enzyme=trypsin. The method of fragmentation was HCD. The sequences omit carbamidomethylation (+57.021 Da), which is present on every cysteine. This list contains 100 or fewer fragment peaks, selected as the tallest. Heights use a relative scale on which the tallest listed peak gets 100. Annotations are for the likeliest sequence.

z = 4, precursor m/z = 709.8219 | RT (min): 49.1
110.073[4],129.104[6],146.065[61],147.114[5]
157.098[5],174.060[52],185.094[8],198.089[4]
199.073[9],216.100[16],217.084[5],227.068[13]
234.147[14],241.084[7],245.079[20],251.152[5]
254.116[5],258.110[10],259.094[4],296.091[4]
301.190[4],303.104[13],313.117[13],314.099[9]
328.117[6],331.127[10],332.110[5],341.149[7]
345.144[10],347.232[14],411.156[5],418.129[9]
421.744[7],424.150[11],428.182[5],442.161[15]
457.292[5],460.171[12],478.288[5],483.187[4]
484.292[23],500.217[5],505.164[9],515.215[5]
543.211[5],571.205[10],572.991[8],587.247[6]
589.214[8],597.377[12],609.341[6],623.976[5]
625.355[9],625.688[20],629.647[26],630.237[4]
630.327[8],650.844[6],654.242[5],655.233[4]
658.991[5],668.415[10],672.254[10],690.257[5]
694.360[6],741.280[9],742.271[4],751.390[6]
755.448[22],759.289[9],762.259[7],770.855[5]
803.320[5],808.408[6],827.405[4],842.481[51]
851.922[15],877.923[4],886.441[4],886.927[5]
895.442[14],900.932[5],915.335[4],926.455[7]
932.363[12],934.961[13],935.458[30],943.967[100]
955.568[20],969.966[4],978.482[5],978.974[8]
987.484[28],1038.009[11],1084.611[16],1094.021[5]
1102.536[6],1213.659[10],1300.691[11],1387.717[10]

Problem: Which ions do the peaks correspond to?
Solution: 147.114: y1 +K, 234.147: y2 +S, 347.232: y3 +L, 484.292: y4 +H, 597.377: y5 +L, 668.415: y6 +A, 755.448: y7 +S, 842.481: y8 +S, 421.744: y8²⁺, 955.568: y9 +L, 478.288: y9²⁺, 1084.611: y10 +E, 1213.659: y11 +E, 1300.691: y12 +S, 650.844: y12²⁺, 1387.717: y13 +S, 694.360: y13²⁺, 751.390: y14²⁺ +N, 808.408: y15²⁺ +N, 851.922: y16²⁺ +S, 895.442: y17²⁺ +S, 943.967: y18²⁺ +P, 629.647: y18³⁺, 987.484: y19²⁺ +S, 1038.009: y20²⁺ +T, 1102.536: y21²⁺ +E, 174.060: b1 +[Acetyl]-M, 303.104: b2 +E, 418.129: b3 +D, 505.164: b4 +S, 129.104: y1-H2O, 886.441: y17-H2O²⁺, 886.927: y17-NH3²⁺, 934.961: y18-H2O²⁺, 935.458: y18-NH3²⁺, 978.482: y19-H2O²⁺, 978.974: y19-NH3²⁺, 1094.021: y21-NH3²⁺, 146.065: a1, 157.098: internal SP-CO, 185.094: internal SP, 198.089: internal SQ-H2O, 199.073: internal SE-H2O, 216.100: internal SQ, 217.084: internal SE, 227.068: internal ED-H2O, 241.084: internal EE-H2O, 245.079: internal ED, 251.152: internal LH, 258.110: internal QE, 259.094: internal EE, 313.117: internal DSQ-H2O, 314.099: internal EDS-H2O, 331.127: internal DSQ, 332.110: internal EDS, 345.144: internal SQE, 460.171: internal EDSQ, 500.217: internal PSSNN, 587.247: internal PSSNNS, 110.073: H immonium

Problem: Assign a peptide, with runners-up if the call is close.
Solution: [Acetyl]-MEDSQETSPSSNNSSEELSSALHLSK
Certainty: 99%